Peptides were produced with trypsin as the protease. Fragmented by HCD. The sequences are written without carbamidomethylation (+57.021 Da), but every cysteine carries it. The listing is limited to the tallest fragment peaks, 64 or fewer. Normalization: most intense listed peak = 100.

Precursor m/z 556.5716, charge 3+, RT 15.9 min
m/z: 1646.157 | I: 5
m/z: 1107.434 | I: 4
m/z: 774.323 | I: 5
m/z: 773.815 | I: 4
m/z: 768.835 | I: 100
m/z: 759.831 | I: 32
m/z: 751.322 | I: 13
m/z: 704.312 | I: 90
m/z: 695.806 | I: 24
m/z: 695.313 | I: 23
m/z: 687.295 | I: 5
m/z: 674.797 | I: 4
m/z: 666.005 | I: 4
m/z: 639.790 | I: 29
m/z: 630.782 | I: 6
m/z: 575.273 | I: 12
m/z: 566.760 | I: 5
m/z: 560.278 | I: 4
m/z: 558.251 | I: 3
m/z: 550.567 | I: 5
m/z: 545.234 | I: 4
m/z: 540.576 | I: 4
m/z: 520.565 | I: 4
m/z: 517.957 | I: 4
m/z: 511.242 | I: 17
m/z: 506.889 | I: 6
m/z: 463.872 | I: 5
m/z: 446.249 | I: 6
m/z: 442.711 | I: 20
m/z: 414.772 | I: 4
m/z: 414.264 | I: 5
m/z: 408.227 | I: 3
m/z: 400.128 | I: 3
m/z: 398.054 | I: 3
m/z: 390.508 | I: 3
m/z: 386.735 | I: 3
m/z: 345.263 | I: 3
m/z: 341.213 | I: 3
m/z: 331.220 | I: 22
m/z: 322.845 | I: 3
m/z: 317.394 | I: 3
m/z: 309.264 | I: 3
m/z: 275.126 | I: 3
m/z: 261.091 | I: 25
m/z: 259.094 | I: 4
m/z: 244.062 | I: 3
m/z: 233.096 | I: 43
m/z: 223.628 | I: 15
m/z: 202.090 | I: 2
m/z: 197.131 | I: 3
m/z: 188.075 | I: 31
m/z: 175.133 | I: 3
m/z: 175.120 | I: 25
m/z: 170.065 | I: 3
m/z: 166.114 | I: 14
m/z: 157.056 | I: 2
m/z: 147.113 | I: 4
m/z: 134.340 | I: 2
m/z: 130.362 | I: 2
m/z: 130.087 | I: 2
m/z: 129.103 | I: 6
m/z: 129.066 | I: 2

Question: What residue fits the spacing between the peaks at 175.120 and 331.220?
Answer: The gap is 156.100, which matches arginine (R), residue mass 156.101.

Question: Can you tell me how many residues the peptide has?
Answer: 12 residues long.

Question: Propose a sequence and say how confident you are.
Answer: MEEEQHHWDDRR
Confidence in the match: almost certain, 99%
Lower-ranked matches: nothing close

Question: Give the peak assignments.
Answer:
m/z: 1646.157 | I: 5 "?"
m/z: 1107.434 | I: 4 "b8"
m/z: 774.323 | I: 5 "?"
m/z: 773.815 | I: 4 "?"
m/z: 768.835 | I: 100 "y11^2"
m/z: 759.831 | I: 32 "y11-H2O^2"
m/z: 751.322 | I: 13 "?"
m/z: 704.312 | I: 90 "y10^2"
m/z: 695.806 | I: 24 "y10-NH3^2"
m/z: 695.313 | I: 23 "y10-H2O^2"
m/z: 687.295 | I: 5 "?"
m/z: 674.797 | I: 4 "?"
m/z: 666.005 | I: 4 "?"
m/z: 639.790 | I: 29 "y9^2"
m/z: 630.782 | I: 6 "y9-H2O^2"
m/z: 575.273 | I: 12 "y8^2"
m/z: 566.760 | I: 5 "y8-NH3^2"
m/z: 560.278 | I: 4 "?"
m/z: 558.251 | I: 3 "?"
m/z: 550.567 | I: 5 "parent-H2O^3"
m/z: 545.234 | I: 4 "?"
m/z: 540.576 | I: 4 "?"
m/z: 520.565 | I: 4 "?"
m/z: 517.957 | I: 4 "?"
m/z: 511.242 | I: 17 "y7^2"
m/z: 506.889 | I: 6 "?"
m/z: 463.872 | I: 5 "?"
m/z: 446.249 | I: 6 "y3"
m/z: 442.711 | I: 20 "y6^2"
m/z: 414.772 | I: 4 "?"
m/z: 414.264 | I: 5 "?"
m/z: 408.227 | I: 3 "?"
m/z: 400.128 | I: 3 "?"
m/z: 398.054 | I: 3 "?"
m/z: 390.508 | I: 3 "?"
m/z: 386.735 | I: 3 "?"
m/z: 345.263 | I: 3 "?"
m/z: 341.213 | I: 3 "?"
m/z: 331.220 | I: 22 "y2"
m/z: 322.845 | I: 3 "?"
m/z: 317.394 | I: 3 "?"
m/z: 309.264 | I: 3 "?"
m/z: 275.126 | I: 3 "int. HH"
m/z: 261.091 | I: 25 "b2"
m/z: 259.094 | I: 4 "int. EE"
m/z: 244.062 | I: 3 "?"
m/z: 233.096 | I: 43 "a2"
m/z: 223.628 | I: 15 "y3^2"
m/z: 202.090 | I: 2 "?"
m/z: 197.131 | I: 3 "?"
m/z: 188.075 | I: 31 "?"
m/z: 175.133 | I: 3 "?"
m/z: 175.120 | I: 25 "y1"
m/z: 170.065 | I: 3 "?"
m/z: 166.114 | I: 14 "y2^2"
m/z: 157.056 | I: 2 "?"
m/z: 147.113 | I: 4 "?"
m/z: 134.340 | I: 2 "?"
m/z: 130.362 | I: 2 "?"
m/z: 130.087 | I: 2 "?"
m/z: 129.103 | I: 6 "?"
m/z: 129.066 | I: 2 "?"

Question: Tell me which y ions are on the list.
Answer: y1, y2, y3, y6, y7, y8, y9, y10 and y11.

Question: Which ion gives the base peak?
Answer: That peak, m/z 768.835, is y11^2: the last 11 residues (EEEQHHWDDRR), charge 2+.